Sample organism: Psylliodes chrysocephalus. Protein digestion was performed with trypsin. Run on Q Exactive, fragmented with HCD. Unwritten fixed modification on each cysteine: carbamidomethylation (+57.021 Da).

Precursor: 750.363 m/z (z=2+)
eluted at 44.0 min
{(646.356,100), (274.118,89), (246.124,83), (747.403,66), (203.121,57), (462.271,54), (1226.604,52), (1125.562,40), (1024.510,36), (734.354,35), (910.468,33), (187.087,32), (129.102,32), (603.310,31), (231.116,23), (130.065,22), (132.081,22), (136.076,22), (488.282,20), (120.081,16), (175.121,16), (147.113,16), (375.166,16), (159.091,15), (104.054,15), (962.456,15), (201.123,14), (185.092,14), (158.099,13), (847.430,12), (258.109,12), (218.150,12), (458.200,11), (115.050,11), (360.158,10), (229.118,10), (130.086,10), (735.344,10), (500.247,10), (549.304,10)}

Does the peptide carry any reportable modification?
No reportable modification.

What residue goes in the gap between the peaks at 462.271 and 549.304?
A gap of 87.033 fits serine (S), residue mass 87.032.

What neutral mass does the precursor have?
The expression (m/z − 1.00728) × 2 evaluates to 1498.711 Da.

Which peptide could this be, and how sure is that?
1. SWTTNYTPSPFAK (confidence 99%)

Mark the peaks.
mz,ion
147.113,y1
218.150,y2
462.271,y4
549.304,y5
646.356,y6
747.403,y7
910.468,y8
1024.510,y9
1125.562,y10
1226.604,y11
274.118,b2
375.166,b3
129.102,y1-H2O
130.086,y1-NH3
201.123,y2-NH3
458.200,b4-H2O
246.124,a2
185.092,internal PS
500.247,internal PSPFA
120.081,immonium F
136.076,immonium Y
159.091,immonium W

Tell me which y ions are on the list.
y1, y2, y4, y5, y6, y7, y8, y9, y10 and y11.

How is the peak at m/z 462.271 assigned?
m/z: 462.271 | Ion: y4 | Description: the last 4 residues (PFAK), charge 1+